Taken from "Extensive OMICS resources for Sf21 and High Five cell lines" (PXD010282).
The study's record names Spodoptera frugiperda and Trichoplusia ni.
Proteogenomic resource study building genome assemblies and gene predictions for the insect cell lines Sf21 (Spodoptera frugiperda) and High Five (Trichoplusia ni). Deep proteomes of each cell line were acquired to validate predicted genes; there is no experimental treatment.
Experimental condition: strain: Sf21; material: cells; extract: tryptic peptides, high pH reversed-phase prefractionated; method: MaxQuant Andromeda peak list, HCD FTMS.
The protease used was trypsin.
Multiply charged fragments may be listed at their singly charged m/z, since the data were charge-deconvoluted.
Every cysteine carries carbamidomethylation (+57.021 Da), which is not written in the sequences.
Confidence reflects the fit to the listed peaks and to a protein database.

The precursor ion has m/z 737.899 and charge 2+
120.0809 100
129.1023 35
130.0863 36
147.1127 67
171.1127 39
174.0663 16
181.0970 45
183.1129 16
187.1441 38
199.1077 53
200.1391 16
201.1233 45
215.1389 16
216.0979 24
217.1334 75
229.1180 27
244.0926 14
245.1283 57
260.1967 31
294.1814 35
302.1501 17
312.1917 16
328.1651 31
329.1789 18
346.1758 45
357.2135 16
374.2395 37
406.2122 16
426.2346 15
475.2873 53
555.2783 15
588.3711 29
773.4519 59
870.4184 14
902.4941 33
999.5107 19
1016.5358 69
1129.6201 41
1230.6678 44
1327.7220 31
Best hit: FPTLNEGQLTNIK
Estimated probability: 0.99
Theoretical neutral mass: 1473.7827 Da | Matched intensity: 88%
What each peak is:
mz,ion
120.08,imm(F)
217.13,a2
1016.54,y9
147.11,y1
773.45,y7
245.13,b2
475.29,y4
199.11,PT internal
346.18,b3
181.10,PT-H2O internal
1230.67,y11
1129.62,y10
171.11,PT-CO internal
187.14,TL-CO internal
374.24,y3
130.09,y1-NH3
129.10,y1-H2O
294.18,PTL-H2O internal
902.49,y8
328.17,b3-H2O
1327.72,y12
260.20,y2
588.37,y5
216.10,TN internal
999.51,y9-NH3
329.18,TLN internal
312.19,PTL internal
357.21,y3-NH3
215.14,TL internal
426.23,PTLN internal
555.28,PTLNE internal
244.09,NE internal